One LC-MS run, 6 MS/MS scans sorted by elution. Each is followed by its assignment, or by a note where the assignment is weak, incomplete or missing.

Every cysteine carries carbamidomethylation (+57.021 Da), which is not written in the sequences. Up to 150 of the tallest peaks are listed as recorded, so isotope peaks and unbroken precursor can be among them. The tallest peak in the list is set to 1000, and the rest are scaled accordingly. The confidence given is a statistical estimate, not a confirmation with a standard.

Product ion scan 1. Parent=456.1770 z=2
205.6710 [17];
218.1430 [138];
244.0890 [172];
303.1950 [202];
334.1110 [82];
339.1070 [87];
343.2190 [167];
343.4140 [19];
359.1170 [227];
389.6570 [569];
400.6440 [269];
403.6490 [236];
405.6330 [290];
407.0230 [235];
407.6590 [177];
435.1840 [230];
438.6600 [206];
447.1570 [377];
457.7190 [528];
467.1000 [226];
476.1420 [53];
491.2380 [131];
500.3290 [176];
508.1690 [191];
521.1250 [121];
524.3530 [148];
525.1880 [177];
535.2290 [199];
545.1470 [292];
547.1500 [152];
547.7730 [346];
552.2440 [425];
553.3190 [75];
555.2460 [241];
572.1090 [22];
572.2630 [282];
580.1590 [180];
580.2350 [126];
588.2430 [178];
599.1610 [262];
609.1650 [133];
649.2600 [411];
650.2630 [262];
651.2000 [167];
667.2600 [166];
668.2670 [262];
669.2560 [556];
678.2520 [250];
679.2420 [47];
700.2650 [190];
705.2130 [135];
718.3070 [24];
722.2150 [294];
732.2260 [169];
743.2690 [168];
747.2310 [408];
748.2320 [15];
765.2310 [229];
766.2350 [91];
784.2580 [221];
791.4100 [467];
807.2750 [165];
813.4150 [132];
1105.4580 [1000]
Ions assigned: nothing assigned
Best match: unassigned
Precursor neutral mass: 910.339 Da

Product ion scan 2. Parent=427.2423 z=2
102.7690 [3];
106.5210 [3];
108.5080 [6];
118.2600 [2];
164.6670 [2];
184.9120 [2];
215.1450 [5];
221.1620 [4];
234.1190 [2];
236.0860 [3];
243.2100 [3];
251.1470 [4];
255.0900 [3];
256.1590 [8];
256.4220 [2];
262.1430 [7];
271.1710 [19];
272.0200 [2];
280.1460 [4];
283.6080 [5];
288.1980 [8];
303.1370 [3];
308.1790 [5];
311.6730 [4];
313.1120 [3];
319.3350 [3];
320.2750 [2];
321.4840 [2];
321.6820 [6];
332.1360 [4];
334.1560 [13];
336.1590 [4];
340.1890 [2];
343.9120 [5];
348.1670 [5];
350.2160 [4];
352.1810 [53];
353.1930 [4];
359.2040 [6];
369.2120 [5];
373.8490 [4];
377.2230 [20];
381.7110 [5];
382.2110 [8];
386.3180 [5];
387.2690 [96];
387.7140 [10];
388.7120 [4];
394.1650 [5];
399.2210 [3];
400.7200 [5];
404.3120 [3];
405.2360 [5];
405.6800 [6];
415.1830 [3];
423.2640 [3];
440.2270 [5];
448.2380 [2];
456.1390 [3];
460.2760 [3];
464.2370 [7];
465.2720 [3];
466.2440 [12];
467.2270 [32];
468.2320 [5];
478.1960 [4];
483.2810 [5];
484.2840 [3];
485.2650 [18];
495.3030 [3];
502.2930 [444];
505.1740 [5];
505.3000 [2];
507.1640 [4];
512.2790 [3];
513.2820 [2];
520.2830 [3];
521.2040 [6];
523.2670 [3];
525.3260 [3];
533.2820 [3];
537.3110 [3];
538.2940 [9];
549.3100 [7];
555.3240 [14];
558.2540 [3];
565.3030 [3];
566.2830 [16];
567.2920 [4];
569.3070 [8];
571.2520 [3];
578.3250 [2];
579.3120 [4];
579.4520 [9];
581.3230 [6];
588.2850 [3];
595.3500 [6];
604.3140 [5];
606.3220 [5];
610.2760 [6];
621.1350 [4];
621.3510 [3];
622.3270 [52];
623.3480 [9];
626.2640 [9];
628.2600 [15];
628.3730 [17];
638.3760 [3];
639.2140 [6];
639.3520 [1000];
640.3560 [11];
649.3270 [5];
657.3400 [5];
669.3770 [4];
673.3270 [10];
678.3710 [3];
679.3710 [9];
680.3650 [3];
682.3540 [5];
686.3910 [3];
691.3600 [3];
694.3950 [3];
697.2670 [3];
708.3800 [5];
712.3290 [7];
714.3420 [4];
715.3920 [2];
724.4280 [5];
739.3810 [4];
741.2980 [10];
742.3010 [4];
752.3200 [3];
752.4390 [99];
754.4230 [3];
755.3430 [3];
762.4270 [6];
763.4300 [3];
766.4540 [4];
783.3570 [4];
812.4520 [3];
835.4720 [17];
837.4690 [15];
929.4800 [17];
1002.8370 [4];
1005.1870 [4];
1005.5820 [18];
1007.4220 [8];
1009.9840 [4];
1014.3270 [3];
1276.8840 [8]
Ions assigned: 234.1190 b4^2+, 251.1470 internal LH, 271.1710 y2-NH3, 288.1980 y2, 340.1890 b6^2+, 387.2690 y3, 467.2270 b4, 468.2320 b4 13C, 484.2840 y4-H2O, 485.2650 y4-NH3, 502.2930 y4, 538.2940 a5, 566.2830 b5, 621.3510 y5-H2O, 622.3270 y5-NH3, 639.3520 y5, 640.3560 y5 13C, 679.3710 b6, 752.4390 y6
Best match: TLHDVLR
ID confidence: 95%
Lower-ranked matches: none close
Modified residues: none; Cleavages seen: 6 of 6; Precursor neutral mass: 852.470 Da

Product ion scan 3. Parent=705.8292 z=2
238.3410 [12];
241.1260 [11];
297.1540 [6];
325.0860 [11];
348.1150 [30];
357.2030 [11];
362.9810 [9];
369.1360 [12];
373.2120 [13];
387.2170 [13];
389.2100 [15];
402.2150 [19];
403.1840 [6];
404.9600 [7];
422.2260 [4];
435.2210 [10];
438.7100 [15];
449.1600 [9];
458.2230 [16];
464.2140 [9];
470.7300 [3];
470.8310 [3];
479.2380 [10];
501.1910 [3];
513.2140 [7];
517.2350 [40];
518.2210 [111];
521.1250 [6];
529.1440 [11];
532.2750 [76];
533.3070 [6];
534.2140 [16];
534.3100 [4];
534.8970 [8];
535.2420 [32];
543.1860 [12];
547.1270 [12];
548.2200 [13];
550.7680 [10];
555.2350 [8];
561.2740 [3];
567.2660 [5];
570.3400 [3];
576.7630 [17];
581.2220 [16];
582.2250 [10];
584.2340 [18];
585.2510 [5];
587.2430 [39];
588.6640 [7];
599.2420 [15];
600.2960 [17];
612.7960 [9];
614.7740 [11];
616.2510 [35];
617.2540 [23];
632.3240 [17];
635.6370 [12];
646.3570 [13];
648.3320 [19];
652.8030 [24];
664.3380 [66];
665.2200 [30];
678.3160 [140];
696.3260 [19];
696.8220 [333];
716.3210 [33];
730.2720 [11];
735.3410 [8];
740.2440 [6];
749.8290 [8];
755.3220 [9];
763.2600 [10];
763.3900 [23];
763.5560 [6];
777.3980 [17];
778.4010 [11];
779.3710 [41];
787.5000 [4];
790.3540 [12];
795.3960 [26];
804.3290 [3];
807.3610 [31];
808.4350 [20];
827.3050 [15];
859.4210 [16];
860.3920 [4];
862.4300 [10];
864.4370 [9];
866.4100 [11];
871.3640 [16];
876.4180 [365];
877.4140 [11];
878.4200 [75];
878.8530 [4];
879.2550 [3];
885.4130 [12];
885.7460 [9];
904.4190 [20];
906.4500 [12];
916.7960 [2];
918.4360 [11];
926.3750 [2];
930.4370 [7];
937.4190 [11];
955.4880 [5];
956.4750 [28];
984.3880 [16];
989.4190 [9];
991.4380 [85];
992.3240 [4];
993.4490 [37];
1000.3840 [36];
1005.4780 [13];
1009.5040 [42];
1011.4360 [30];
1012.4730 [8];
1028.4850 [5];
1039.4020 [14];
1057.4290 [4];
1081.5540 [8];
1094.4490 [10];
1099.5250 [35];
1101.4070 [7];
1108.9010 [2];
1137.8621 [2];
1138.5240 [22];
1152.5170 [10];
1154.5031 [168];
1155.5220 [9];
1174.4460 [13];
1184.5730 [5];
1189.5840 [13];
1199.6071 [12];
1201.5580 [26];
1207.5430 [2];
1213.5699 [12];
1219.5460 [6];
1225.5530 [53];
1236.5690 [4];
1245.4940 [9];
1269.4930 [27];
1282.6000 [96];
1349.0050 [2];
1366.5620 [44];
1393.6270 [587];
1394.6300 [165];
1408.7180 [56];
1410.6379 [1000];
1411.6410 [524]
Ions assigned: 402.2150 b3-H2O, 438.7100 y7^2+, 517.2350 b4-H2O, 518.2210 b4-NH3, 532.2750 y4-H2O, 535.2420 b4, 561.2740 b9^2+, 664.3380 y5, 696.8220 parent-H2O^2+, 779.3710 y6, 876.4180 y7, 877.4140 y7 13C, 991.4380 y8, 1154.5031 y9, 1236.5690 b10, 1282.6000 y10
Best match: QKYDPDNLFDR
ID confidence: 95%
Lower-ranked matches: none close
Modified residues: none; Cleavages seen: 8 of 10; Precursor neutral mass: 1409.644 Da

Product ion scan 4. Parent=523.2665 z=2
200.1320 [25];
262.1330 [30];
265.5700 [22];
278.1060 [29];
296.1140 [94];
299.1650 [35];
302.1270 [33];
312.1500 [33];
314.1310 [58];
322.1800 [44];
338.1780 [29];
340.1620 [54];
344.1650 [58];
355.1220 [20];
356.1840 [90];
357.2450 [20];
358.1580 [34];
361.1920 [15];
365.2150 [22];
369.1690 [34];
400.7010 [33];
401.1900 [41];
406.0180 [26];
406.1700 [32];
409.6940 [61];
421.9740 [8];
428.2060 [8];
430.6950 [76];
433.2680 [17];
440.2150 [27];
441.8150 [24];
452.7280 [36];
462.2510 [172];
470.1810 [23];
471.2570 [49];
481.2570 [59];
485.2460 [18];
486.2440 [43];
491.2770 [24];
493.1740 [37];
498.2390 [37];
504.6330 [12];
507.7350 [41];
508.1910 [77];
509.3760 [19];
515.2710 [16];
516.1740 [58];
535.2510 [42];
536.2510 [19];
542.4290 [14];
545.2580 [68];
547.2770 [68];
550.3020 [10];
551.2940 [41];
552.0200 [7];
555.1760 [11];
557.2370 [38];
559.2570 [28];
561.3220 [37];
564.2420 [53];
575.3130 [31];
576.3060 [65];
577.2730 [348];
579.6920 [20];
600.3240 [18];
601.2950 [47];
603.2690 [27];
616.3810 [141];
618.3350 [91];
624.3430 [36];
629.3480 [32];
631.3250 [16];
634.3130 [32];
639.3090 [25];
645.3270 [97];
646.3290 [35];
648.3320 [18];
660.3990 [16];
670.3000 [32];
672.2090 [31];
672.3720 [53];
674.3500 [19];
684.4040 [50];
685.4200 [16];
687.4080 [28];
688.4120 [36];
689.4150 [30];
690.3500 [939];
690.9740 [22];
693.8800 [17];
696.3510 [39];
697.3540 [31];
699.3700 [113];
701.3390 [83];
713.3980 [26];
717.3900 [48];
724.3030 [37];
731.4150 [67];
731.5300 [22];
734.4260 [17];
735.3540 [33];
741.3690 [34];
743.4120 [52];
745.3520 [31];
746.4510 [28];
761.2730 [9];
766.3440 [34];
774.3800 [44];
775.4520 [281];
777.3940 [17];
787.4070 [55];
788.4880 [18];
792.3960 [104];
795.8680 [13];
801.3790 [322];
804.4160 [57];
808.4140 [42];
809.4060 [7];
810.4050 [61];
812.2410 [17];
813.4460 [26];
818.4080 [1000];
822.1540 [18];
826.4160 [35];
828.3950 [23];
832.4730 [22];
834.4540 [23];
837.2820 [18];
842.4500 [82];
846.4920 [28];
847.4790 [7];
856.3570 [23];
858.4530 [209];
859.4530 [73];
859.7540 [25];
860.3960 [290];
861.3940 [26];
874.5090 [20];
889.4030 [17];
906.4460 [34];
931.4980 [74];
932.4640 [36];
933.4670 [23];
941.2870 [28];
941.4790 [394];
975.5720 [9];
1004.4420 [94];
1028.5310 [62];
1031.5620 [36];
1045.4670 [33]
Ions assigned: 338.1780 b3-H2O, 344.1650 y2-NH3, 361.1920 y2, 400.7010 y6-H2O^2+, 401.1900 y6-NH3^2+, 462.2510 y3, 559.2570 y4-H2O, 577.2730 y4, 690.3500 y5, 801.3790 y6-NH3, 818.4080 y6, 931.4980 y7
Best match: NLQIDTWR
ID confidence: 90%
Lower-ranked matches: none close
Modified residues: none; Cleavages seen: 6 of 7; Precursor neutral mass: 1044.518 Da

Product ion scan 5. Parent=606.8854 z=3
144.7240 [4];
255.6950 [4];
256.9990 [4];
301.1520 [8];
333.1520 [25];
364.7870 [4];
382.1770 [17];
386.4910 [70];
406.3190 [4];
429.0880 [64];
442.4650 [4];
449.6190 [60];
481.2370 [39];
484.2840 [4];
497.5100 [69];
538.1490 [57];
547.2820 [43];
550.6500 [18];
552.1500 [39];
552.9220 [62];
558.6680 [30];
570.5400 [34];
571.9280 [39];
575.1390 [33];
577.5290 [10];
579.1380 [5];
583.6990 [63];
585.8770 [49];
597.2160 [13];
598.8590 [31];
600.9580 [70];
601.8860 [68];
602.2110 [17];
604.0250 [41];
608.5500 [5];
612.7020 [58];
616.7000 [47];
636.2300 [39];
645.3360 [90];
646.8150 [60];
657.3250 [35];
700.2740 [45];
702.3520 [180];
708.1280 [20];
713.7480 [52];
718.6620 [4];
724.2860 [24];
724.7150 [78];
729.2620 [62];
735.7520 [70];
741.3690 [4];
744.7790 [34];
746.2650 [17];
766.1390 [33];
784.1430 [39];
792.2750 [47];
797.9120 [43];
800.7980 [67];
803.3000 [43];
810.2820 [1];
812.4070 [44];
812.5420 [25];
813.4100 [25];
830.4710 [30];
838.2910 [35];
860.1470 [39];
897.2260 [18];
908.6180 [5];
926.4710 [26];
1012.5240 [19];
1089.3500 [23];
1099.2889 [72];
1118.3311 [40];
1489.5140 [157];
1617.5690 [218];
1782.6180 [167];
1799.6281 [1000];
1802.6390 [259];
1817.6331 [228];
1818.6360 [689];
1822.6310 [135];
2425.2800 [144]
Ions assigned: nothing assigned
Best match: no reliable match
Precursor neutral mass: 1817.634 Da

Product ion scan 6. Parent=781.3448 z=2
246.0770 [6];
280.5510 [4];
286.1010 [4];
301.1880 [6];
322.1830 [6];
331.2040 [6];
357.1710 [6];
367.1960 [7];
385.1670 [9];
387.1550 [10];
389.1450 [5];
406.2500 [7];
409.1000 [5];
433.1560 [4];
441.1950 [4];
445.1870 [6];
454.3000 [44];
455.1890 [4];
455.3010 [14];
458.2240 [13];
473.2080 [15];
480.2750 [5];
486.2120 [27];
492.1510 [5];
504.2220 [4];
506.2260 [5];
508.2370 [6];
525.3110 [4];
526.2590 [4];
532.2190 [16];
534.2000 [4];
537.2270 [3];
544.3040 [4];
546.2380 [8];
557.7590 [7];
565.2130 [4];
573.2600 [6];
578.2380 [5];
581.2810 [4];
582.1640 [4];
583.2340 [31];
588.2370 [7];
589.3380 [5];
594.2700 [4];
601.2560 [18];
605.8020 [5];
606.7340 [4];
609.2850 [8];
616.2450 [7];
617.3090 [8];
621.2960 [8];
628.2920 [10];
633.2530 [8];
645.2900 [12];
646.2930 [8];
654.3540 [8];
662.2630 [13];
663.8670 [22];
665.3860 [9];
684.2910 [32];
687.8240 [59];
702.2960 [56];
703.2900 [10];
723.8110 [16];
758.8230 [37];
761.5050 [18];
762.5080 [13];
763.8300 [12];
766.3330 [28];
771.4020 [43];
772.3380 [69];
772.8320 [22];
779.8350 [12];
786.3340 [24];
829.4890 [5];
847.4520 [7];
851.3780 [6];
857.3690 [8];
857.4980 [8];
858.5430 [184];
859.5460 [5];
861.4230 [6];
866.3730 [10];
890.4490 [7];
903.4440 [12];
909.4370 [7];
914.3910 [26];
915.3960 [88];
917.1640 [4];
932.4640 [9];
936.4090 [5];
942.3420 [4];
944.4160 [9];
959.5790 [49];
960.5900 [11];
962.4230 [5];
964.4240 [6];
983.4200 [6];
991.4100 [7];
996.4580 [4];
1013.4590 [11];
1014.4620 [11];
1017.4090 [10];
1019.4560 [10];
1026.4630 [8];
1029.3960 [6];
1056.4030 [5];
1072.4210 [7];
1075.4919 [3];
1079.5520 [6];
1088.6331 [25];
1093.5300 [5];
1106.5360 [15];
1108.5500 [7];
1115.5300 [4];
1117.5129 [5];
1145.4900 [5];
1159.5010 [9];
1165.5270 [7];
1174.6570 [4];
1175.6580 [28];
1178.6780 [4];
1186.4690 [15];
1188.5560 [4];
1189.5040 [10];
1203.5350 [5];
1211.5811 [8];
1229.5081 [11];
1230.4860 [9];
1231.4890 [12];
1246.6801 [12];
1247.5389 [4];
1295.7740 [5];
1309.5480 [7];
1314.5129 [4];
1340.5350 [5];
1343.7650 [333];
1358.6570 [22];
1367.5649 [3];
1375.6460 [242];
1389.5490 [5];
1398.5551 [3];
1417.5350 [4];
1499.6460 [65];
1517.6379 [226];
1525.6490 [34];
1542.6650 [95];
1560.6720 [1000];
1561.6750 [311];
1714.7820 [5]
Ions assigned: nothing assigned
Best match: no reliable match
Precursor neutral mass: 1560.675 Da
Seems to contain ions of: DTPASETPPPLPPLK (2+), giving 454.3000 y4, 702.2960 b7, 858.5430 y8, 1088.6331 y10, 1106.5360 b11, 1343.7650 y13

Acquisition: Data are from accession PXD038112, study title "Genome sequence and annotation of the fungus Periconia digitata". Species sampled: Periconia digitata. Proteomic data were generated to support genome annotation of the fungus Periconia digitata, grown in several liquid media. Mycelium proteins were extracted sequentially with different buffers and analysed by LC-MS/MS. The proteins were cleaved with trypsin. The instrument in this experiment was timsTOF Pro.